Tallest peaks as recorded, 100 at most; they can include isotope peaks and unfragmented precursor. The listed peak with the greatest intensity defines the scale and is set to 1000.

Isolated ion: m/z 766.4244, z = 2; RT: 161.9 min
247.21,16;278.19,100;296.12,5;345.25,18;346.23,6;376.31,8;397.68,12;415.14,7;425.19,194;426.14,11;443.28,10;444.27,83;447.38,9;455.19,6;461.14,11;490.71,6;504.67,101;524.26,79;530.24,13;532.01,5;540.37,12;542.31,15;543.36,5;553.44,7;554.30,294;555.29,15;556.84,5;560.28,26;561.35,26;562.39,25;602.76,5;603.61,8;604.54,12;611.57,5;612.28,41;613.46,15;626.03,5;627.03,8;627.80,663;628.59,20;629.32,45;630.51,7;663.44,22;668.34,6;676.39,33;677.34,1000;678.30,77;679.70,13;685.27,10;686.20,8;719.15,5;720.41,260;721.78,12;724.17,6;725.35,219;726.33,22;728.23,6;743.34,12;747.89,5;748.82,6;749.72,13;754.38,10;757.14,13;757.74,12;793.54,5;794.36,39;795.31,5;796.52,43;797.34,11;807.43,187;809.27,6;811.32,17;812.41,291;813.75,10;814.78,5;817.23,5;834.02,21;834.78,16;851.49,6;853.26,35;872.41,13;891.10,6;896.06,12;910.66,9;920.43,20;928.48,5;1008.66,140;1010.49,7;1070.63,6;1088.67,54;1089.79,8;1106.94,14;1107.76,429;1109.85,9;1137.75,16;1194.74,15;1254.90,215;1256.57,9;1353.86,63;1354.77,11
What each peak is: 278.19 = y2 | 425.19 = y3 | 426.14 = y3 iso1 | 444.27 = b2 | 524.26 = y4 | 612.28 = b4 | 613.46 = b4 iso1 | 720.41 = y6 | 725.35 = b5 | 726.33 = b5 iso1 | 794.36 = b6-H2O | 795.31 = b6-H2O iso1 | 807.43 = y7 | 812.41 = b6 | 920.43 = y8 | 1008.66 = b8 | 1088.67 = y10 | 1089.79 = y10 iso1 | 1107.76 = b9 | 1254.90 = b10 | 1353.86 = b11 | 1354.77 = b11 iso1
Top hit: [TMT6plex]-DVPALSPVVFVC[Carbamidomethyl] (almost certain, 99%)
Mods: a TMT 6/10/11-plex tag on the N-terminus and carbamidomethylation on C12 | Molecular formula: C68[13C]4H115N14[15N]O19S | Monoisotopic mass: 1530.8319 Da | Error: +1.5 ppm | Bond coverage: 8 of 11 | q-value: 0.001 | From protein: 6-deoxyerythronolide-B synthase EryA1 (PAPYR_2110, A0ABQ8UUU9) | Protein positions: 4818-4829 | Observed mass: 1530.834 Da

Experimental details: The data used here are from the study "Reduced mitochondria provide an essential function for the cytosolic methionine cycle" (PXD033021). Taxonomy: Paratrimastix pyriformis. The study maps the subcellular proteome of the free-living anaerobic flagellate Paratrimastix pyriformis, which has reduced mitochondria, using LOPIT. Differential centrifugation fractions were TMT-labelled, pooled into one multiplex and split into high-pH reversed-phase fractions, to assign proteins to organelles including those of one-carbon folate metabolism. Experimental condition: material: cells; tmt channels: differential centrifugation subcellular fractions (LOPIT). Proteins were cut into peptides with trypsin. Spectra were recorded on Orbitrap Fusion using CID fragmentation. Expect fragment mass errors of up to 0.5 m/z.